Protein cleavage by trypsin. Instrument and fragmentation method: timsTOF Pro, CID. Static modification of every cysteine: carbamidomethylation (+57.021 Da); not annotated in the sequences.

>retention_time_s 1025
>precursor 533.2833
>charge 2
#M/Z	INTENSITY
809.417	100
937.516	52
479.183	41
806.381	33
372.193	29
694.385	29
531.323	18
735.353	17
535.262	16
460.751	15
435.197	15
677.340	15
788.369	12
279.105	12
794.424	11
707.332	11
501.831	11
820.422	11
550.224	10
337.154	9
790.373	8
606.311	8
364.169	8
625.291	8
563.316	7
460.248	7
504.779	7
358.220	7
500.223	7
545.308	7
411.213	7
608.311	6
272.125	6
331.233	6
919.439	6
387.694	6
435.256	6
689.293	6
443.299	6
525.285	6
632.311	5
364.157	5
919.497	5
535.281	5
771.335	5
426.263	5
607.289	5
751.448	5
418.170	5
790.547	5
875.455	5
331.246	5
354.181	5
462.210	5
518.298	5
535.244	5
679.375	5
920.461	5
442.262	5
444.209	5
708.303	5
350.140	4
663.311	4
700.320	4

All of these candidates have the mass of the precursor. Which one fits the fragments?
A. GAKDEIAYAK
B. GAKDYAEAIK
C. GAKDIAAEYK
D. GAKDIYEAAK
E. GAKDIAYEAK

Candidate B. Number of matched b and y ions: 6 for A, 8 for B, 6 for C, 6 for D and 6 for E.

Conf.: 0.99
Fragment matches: 809.417 is y7, 937.516 is y8, 479.183 is internal-DYAE, 806.381 is b8, 372.193 is b4, 694.385 is y6, 531.323 is y5, 735.353 is b7, 535.262 is b5, 460.751 is y8-NH3²⁺, 788.369 is b8-H2O, 460.248 is y8-H2O²⁺, 504.779 is y9²⁺, 331.233 is y3, 364.157 is internal-YAE, 919.497 is y8-H2O, 354.181 is b4-H2O, 442.262 is y4-H2O, 350.140 is internal-DYA